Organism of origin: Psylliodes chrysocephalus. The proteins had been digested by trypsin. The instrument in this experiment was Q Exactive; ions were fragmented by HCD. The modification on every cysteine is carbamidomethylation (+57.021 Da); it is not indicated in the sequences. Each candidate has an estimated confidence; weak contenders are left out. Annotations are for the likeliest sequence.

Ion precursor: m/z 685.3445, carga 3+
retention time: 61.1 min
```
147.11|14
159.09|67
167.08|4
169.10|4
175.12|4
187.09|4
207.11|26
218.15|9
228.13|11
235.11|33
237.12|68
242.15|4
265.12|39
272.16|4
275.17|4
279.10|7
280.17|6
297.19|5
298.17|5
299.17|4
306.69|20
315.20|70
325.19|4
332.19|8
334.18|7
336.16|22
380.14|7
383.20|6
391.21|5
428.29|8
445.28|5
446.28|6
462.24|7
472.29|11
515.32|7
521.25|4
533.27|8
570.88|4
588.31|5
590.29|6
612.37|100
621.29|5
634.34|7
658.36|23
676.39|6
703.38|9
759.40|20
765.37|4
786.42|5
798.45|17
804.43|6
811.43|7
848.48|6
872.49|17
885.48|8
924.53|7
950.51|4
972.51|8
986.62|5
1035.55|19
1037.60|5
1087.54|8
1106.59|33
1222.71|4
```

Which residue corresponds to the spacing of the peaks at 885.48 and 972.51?
Delta = 87.03; match: serine (S) (residue mass 87.03).

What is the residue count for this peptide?
A total of 19 residues.

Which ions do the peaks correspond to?
147.11: y(1)
218.15: y(2)
315.20: y(3)
428.29: y(4)
515.32: y(5)
612.37: y(6)
306.69: y(6)++
798.45: y(7)
885.48: y(8)
972.51: y(9)
1087.54: y(10)
235.11: b(2)
334.18: b(3)
462.24: b(4)
533.27: b(5)
590.29: b(6)
703.38: b(7)
804.43: b(8)
297.19: y(3)-H2O
298.17: y(3)-NH3
391.21: y(7)-NH3++
786.42: b(8)-H2O
207.11: a(2)
169.10: internal-PA
228.13: internal-VQ
242.15: internal-AGL
272.16: internal-GLT
279.10: internal-YD
299.17: internal-VQA
380.14: internal-TYD
159.09: immonium W

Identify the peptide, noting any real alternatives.
AYVQAGLTYDSSWPSLPAK (confidence 99%)
Likely interfering peptide: TYAYLTPDLWK/2 at m/z 685.85, with b(2) 265.12, b(3) 336.16, y(3) 446.28, y(5) 658.36, y(6) 759.40, y(7) 872.49, y(8) 1035.55, y(9) 1106.59